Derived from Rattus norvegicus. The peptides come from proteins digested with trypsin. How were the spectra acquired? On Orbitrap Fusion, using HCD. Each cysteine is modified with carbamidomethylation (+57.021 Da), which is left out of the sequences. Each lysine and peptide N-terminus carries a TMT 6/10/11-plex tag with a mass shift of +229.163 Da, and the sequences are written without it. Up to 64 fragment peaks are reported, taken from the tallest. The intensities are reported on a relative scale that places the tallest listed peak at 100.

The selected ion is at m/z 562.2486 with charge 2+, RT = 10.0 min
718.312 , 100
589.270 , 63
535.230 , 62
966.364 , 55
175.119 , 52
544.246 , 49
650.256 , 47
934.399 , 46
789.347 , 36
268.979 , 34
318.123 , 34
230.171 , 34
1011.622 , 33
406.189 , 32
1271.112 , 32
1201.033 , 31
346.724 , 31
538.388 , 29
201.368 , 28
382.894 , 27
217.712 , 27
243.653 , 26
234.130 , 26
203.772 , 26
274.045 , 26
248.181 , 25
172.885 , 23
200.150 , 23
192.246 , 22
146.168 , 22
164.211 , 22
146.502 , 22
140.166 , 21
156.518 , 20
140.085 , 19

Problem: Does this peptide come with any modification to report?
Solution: Modifications to report: none.

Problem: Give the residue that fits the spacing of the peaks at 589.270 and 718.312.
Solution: Peak-to-peak difference 129.042; matches glutamate (E), residue mass 129.043.

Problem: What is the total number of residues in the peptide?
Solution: 7 residues in total.

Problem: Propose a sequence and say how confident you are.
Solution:
- EDDEACR | 0.99

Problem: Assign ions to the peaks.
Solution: 175.119 y1; 230.171 whole tag; 318.123 y2-17; 406.189 y3; 535.230 y4; 589.270 b3; 650.256 y5; 718.312 b4; 789.347 b5

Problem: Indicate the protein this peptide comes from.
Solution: NAD(P)H pyrophosphatase NUDT13, mitochondrial (Nudt13, B2GV51), residues 35 to 41.

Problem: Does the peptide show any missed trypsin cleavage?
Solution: Missed cleavages: none.